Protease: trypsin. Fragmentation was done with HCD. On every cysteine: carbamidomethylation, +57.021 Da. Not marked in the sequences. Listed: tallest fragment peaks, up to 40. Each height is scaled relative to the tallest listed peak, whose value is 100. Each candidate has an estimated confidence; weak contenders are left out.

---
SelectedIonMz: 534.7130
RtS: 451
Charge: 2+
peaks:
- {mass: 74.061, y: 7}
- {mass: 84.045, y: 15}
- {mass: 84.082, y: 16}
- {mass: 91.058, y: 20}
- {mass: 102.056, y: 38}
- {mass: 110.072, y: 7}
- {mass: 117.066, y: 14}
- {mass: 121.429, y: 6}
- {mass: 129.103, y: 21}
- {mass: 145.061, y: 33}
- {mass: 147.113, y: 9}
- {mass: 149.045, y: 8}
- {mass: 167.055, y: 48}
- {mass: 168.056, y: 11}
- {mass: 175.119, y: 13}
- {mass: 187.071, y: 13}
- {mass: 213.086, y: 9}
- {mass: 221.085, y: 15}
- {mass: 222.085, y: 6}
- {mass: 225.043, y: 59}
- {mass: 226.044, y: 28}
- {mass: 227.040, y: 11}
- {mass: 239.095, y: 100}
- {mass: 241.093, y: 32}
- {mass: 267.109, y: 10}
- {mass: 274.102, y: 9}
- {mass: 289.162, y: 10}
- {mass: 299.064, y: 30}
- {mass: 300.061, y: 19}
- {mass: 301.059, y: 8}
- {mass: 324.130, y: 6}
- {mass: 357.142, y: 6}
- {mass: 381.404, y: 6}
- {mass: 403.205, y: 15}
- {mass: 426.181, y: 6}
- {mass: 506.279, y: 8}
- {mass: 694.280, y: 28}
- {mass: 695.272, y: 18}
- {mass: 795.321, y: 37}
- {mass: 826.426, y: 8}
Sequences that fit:
1. SGETCMNNR | almost certain
Modifications: only the fixed ones | Elemental formula: C38H65N15O17S2 | Share of listed intensity explained: 29% | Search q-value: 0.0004 | Precursor neutral mass: 1067.411 Da | Residues the ladder does not order: S1-G2, C5-M6
Matched peaks: imm(E) (102.06), y6 (795.32), b2 (145.06), y5 (694.28), imm(E-H2O) (84.05), y3 (403.21), a2 (117.07), y1 (175.12), y2 (289.16), b3 (274.10), imm(T) (74.06), b4-H2O (357.14)